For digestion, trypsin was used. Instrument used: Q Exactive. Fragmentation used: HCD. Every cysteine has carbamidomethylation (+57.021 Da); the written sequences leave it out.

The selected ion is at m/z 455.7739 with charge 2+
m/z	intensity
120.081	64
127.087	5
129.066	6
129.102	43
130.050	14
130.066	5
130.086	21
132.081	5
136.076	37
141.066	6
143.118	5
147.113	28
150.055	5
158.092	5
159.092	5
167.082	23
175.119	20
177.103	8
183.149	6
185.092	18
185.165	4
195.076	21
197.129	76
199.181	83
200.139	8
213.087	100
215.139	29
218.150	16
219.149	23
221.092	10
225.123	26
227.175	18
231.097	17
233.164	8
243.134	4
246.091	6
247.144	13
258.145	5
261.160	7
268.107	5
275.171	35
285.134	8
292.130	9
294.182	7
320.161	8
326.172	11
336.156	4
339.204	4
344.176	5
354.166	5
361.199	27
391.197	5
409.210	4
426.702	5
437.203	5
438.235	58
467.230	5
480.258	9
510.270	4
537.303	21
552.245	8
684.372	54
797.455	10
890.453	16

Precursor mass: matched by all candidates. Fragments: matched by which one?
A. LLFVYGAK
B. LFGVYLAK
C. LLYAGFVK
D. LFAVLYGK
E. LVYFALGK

A; LLFVYGAK. Matching the b and y ions to the spectrum gives 8 for A, 4 for B, 5 for C, 3 for D and 2 for E.

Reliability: firm, 99%
Peak labels:
imm(F): 120.081
y1-H2O: 129.102
y1-NH3: 130.086
imm(Y): 136.076
y1: 147.113
a2: 199.181
y2-H2O: 200.139
y2: 218.150
b2: 227.175
y3-NH3: 258.145
y3: 275.171
int(YGA): 292.130
int(VYG): 320.161
int(VYGA): 391.197
y4: 438.235
int(FVYG): 467.230
y5: 537.303
y6: 684.372
y7: 797.455